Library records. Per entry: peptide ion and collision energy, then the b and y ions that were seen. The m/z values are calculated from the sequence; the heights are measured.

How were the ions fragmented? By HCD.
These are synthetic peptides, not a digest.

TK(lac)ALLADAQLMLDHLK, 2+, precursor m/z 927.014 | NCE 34
373.2082 10000 b3
302.1711 5815 b2
1254.6511 4336 y11
1183.6140 2444 y10
1367.7351 2405 y12
486.2922 2002 b4
397.2558 1987 y3
1068.5870 1841 y9
1551.8563 1730 y14
756.4073 1558 y6
625.3668 1353 y5
512.2827 1320 y4
147.1128 824 y1
1480.8192 807 y13
869.4913 795 y7
260.1969 702 y2
997.5499 487 y8

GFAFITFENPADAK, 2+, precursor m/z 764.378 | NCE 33
501.2667 10000 y5
218.1499 2344 y2
333.1768 1770 y3
205.0972 605 b2
147.1128 582 y1
276.1343 433 b3
404.2140 306 y4
423.2027 171 b4

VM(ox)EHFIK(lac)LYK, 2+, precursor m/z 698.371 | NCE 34
310.1761 10000 y2
147.1128 9424 y1
883.5287 8687 y6
510.7975 7759 y7²⁺
973.4811 6431 b7
623.3763 5767 y4
1149.6302 5303 y8
773.3651 5215 b6
1020.5877 5181 y7
247.1111 4749 b2
648.8365 4365 y9²⁺
736.4603 4333 y5
660.2810 4214 b5
1086.5652 3574 b8
423.2602 3203 y3
487.2442 2417 b7²⁺
513.2126 2053 b4
376.1537 2046 b3
575.3188 1321 y8²⁺
1296.6656 804 y9
1249.6285 716 b9

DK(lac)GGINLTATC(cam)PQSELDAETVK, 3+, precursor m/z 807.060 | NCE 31
1216.6056 10000 y11
608.8064 7275 y11²⁺
991.4942 4768 y9
147.1128 4329 y1
316.1503 4041 b2
436.2296 3684 b8²⁺
770.4043 3550 b7
775.4196 2281 y7
373.1718 2256 b3
547.3086 2067 y5
657.3203 1934 b6
543.2773 1775 b5
476.2715 1637 y4
347.2289 1619 y3
329.1638 1508 b6²⁺
1119.5529 1479 y10
662.3356 1342 y6
430.1932 1240 b4
522.2720 951 b10²⁺
246.1812 892 y2
496.2508 878 y9²⁺
942.4891 767 b9
385.7058 639 b7²⁺
904.4622 625 y8
274.1579 431 y5²⁺
1477.6840 266 y13
187.0895 200 b3²⁺
1548.7211 196 y14
1043.5367 134 b10
1376.6362 118 y12

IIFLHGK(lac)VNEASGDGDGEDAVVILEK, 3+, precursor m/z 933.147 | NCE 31
389.2395 10000 y3
502.3235 9976 y4
881.5244 6465 b7
612.3428 6455 b10²⁺
980.5928 5527 b8
1072.5885 5171 y10
227.1754 4893 b2
1223.6783 4834 b10
601.3920 4792 y5
147.1128 4768 y1
771.4974 4060 y7
276.1554 3906 y2
1244.6368 3601 y12
1015.5670 2993 y9
1094.6357 2834 b9
886.5244 2761 y8
1416.6853 2732 y14
624.3868 2600 b5
700.4603 2499 y6
1294.7155 2452 b11
487.3279 2129 b4
1503.7173 2048 y15
547.8215 1700 b9²⁺
1049.4899 1693 b20²⁺
1187.6154 1580 y11
1359.6638 1246 y13
508.2871 1105 y9²⁺
374.2438 1045 b3
1087.5266 790 y21²⁺
1574.7544 657 y16
719.8881 630 b13²⁺
681.4083 578 b6
787.8809 562 y16²⁺
1725.8442 389 b16
1381.7474 382 b12
863.4258 361 b16²⁺
1553.7958 246 b14
1286.1323 246 y24²⁺
1438.7689 237 b13
1205.1002 203 b23²⁺
1148.5582 111 b22²⁺

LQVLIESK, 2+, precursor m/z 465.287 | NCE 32
688.4240 10000 y6
242.1499 9409 b2
147.1128 5410 y1
234.1448 4329 y2
589.3555 3196 y5
363.1874 2766 y3
816.4825 2146 y7
341.2183 1331 b3
476.2715 1194 y4
454.3024 742 b4

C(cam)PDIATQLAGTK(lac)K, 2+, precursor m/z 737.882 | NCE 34
989.5626 10000 y9
918.5255 5146 y8
505.2980 4377 y4
576.3351 3792 y5
1217.6736 3474 y11
689.4192 3364 y6
347.2289 2910 y2
1102.6466 2629 y10
147.1128 2131 y1
448.2766 1588 y3
817.4778 1550 y7
657.8668 673 y12²⁺
1314.7263 475 y12

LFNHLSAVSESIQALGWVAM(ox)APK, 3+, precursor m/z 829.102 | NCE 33
875.4444 10000 y8
882.4832 7266 b8
1185.5898 3936 b11
988.5284 3726 y9
244.1656 3647 y2
533.2752 3586 y5
632.3436 3281 y6
783.4148 2822 b7
1059.5656 2812 y10
1186.6071 2520 y22²⁺
818.4229 2517 y7
315.2027 2510 y3
625.3456 2437 b5
1187.6241 2083 y11
462.2381 1737 y4
1098.5579 1666 b10
593.2986 1509 b11²⁺
749.3884 1371 b14²⁺
969.5153 1348 b9
712.3777 1248 b6
1298.6740 958 b12
512.2616 797 b4
147.1128 720 y1
485.2613 711 b9²⁺
1497.7697 616 b14
1426.7325 529 b13
549.7825 524 b10²⁺
694.3738 407 y13²⁺
441.7452 311 b8²⁺
1300.7083 301 y12
713.8699 282 b13²⁺
1667.8751 252 b16
834.4412 208 b16²⁺
409.7151 205 y7²⁺
261.1598 198 b2
649.8406 141 b12²⁺
805.9305 118 b15²⁺
375.2027 117 b3
392.2110 116 b7²⁺

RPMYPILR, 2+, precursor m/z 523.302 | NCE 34
175.1190 10000 y1
889.4964 8623 y7
548.2650 2947 b4
758.4018 2881 b6
871.4858 2554 b7
661.4032 1752 y5
498.3398 1470 y4
792.4437 1321 y6
323.1625 1305 b5²⁺
445.2519 986 y7²⁺
288.2030 668 y2

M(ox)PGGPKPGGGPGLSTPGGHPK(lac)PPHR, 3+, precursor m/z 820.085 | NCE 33
803.4523 10000 y6
1151.6068 6743 y10
576.3071 4653 y10²⁺
506.2834 4058 y4
937.9846 3250 y19²⁺
175.1190 1682 y1
1339.6865 1146 y12
1054.5541 1066 y9
503.7424 1034 b12²⁺
402.2298 992 y6²⁺
626.8309 817 y11²⁺
940.5112 731 y7
1252.6545 707 y11
560.2844 693 b13²⁺
245.0954 675 b2
470.7592 674 y7²⁺
852.4033 618 b10
1307.6412 611 b15
409.2306 554 y3
706.3995 518 y5
828.4016 499 b19²⁺
670.3469 472 y12²⁺